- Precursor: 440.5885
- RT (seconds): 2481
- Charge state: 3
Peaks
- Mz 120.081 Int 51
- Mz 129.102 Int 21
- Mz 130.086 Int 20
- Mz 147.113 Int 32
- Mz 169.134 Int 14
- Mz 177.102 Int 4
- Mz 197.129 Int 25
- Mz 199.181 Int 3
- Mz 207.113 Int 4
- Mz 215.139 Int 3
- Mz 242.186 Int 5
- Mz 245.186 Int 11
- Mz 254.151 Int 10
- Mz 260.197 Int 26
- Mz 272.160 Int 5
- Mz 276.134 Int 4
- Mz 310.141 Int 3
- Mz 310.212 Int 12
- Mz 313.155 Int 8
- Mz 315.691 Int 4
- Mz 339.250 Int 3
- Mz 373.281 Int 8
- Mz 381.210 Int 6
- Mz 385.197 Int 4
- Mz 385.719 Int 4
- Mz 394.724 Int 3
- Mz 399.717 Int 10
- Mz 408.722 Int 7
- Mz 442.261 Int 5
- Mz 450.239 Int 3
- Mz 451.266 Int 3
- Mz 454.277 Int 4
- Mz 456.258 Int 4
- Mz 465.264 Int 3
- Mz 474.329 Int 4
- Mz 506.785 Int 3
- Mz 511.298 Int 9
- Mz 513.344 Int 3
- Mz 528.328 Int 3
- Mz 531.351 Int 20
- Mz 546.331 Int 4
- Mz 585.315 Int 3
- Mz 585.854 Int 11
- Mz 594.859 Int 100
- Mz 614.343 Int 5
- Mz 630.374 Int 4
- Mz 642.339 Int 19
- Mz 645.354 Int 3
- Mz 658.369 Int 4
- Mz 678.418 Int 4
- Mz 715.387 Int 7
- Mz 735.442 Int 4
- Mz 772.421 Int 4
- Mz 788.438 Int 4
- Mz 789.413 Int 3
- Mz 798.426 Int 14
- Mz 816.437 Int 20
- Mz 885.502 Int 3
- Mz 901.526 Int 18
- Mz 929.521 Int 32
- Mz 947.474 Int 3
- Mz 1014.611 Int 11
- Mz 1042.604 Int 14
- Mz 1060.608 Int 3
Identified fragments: 147.113 [y1]; 260.197 [y2]; 373.281 [y3]; 474.329 [y4]; 531.351 [y5]; 678.418 [y6]; 735.442 [y7]; 546.331 [y10(2+)]; 594.859 [y11(2+)]; 585.315 [b5]; 642.339 [b6]; 789.413 [b7]; 947.474 [b9]; 129.102 [y1-H2O]; 130.086 [y1-NH3]; 242.186 [y2-H2O]; 513.344 [y5-H2O]; 585.854 [y11-H2O(2+)]; 614.343 [a6]; 197.129 [int(TL-H2O)]; 215.139 [int(TL)]; 254.151 [int(GTL-H2O)]; 272.160 [int(GTL)]; 454.277 [int(PRIS)]; 511.298 [int(PRISG)]; 658.369 [int(PRISGF)]; 120.081 [imm F]
Likeliest peptide: MPRISGFGTLLK
Reliability: 99%
Bonds covered: 9 of 11; Neutral mass: 1318.744 Da

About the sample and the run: Sample details: run type: standard. These are HCD spectra. Origin: chemical peptide synthesis.